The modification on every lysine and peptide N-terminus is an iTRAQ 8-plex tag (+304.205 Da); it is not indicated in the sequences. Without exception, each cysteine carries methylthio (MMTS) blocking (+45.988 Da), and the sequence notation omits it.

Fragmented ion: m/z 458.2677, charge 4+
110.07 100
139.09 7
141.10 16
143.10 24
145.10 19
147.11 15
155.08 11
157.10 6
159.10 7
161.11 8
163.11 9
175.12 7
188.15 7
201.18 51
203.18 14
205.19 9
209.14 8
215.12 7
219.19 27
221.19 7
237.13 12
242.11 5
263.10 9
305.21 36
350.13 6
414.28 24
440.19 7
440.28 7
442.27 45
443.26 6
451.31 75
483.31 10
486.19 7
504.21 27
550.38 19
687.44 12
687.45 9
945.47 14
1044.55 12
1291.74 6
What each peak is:
110.07	imm(H)
155.08	int. PG
237.13	int. VH
242.11	int. PGS
263.10	int. FD
305.21	intact tag
350.13	int. SFD
414.28	a1
442.27	b1
451.31	y1
504.21	int. PGSFD
550.38	y2
687.45	y3
945.47	b6
1044.55	b7
1291.74	y9
Top candidate: HPGSFDVVHVK 0.99
Modifications: only the fixed ones; Calculated mass: 1829.0409 Da; Error: +0.4 ppm; Bond coverage: 7 of 10; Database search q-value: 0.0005; Neutral mass: 1829.042 Da; Order not fixed by the main ion series: G3-D6

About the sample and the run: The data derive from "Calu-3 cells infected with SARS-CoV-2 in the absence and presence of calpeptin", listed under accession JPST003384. The sample comes from Homo sapiens. The sample: strain: Calu-3; material: cells. Proteins were proteolysed with trypsin. For these measurements the instrument was TripleTOF 5600.